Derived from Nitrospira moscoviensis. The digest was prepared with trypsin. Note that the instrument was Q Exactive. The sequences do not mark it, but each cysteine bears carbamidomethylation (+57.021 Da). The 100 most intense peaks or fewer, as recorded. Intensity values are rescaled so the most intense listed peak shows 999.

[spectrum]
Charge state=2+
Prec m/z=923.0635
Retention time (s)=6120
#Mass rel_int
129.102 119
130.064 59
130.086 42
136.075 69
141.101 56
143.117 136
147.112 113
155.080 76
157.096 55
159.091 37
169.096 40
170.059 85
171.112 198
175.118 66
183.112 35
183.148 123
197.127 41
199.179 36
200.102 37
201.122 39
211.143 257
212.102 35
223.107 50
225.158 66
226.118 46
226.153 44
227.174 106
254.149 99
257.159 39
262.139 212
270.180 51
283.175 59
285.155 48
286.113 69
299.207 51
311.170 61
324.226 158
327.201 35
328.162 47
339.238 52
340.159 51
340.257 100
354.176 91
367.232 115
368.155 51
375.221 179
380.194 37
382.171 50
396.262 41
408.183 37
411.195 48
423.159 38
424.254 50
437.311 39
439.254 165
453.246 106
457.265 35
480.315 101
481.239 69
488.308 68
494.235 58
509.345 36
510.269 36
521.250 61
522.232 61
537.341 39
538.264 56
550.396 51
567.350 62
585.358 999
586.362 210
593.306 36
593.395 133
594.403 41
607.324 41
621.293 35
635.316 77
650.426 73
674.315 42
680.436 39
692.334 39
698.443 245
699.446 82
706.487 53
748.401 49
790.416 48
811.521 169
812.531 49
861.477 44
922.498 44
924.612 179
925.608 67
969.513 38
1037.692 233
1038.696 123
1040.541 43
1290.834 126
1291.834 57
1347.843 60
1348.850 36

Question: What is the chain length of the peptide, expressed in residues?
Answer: 19 residues.

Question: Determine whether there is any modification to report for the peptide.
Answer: None to report.

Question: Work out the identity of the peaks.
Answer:
* 147.112 = y(1) +K
* 262.139 = y(2) +D
* 375.221 = y(3) +I
* 488.308 = y(4) +L
* 585.358 = y(5) +P
* 698.443 = y(6) +L
* 811.521 = y(7) +L
* 1037.692 = y(9) +II
* 1290.834 = y(12) +PGV
* 1347.843 = y(13) +G
* 171.112 = b(2) +GL
* 270.180 = b(3) +V
* 327.201 = b(4) +G
* 129.102 = y(1)-H2O
* 130.086 = y(1)-NH3
* 567.350 = y(5)-H2O
* 680.436 = y(6)-H2O
* 481.239 = b(6)-NH3
* 538.264 = b(7)-NH3
* 635.316 = b(8)-NH3
* 692.334 = b(9)-NH3
* 790.416 = b(10)-H2O
* 143.117 = a(2)
* 299.207 = a(4)
* 155.080 = internal-GP
* 157.096 = internal-VG
* 183.148 = internal-LP-CO
* 199.179 = internal-II-CO
* 211.143 = internal-LP
* 212.102 = internal-GPG
* 227.174 = internal-II
* 254.149 = internal-PGV
* 286.113 = internal-GGNG
* 311.170 = internal-GPGV
* 324.226 = internal-LLP
* 328.162 = internal-VGGN
* 340.257 = internal-IIL
* 367.232 = internal-PGVI
* 437.311 = internal-ILLP
* 439.254 = internal-PLID
* 480.315 = internal-PGVII
* 586.362 = y(5) M+1
* 699.446 = y(6) M+1
* 812.531 = y(7) M+1
* 1038.696 = y(9) M+1
* 1291.834 = y(12) M+1
* 1348.850 = y(13) M+1

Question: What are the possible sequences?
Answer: GLVGGNGPGVIILLPLIDK (0.99)

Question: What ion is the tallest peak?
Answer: You are looking at y(5) at m/z 585.358, which corresponds to the last 5 residues (PLIDK), charge 1+.

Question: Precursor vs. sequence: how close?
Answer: From the calculated m/z, 923.0640, an error of -0.6 ppm follows.

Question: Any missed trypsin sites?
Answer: No, none.

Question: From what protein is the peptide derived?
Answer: Protein QmcA (NITMOv2_0375, A0A0K2G754), residues 40 to 58.